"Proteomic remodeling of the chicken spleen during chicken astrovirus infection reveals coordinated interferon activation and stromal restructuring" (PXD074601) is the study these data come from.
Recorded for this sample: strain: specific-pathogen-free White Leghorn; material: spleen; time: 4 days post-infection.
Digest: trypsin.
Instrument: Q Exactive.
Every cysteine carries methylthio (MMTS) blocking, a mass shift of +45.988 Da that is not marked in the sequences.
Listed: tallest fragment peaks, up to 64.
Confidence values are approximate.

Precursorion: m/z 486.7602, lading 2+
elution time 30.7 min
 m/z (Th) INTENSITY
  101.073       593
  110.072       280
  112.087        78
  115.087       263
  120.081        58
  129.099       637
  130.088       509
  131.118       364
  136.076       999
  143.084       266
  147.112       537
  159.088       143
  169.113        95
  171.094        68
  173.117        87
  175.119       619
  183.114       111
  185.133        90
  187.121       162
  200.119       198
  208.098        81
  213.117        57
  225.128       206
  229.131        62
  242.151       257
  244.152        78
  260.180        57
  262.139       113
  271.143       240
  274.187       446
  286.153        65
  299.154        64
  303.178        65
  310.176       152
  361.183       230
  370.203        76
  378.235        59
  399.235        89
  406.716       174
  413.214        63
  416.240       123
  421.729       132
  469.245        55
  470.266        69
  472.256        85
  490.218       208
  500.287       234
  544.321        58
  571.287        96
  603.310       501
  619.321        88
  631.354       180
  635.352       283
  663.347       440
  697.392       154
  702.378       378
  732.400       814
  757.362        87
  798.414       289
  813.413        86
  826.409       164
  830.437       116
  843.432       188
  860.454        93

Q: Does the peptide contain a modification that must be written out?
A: No, none to report.

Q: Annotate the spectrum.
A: 175.119 = y1 +R, 361.183 = y3 +GE, 490.218 = y4 +E, 603.310 = y5 +L, 702.378 = y6 +V, 830.437 = y7 +Q, 143.084 = b2 +AA, 271.143 = b3 +Q, 370.203 = b4 +V, 798.414 = b8, 286.153 = y2-18, 813.413 = y7-17, 406.716 = y7-18(2+), 115.087 = a2, 101.073 = imm(Q), 112.087 = imm(R-17)

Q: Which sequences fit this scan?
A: AAQVLEGER, 99%

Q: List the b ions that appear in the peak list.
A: b2, b3, b4 and b8.

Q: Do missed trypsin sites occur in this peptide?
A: No.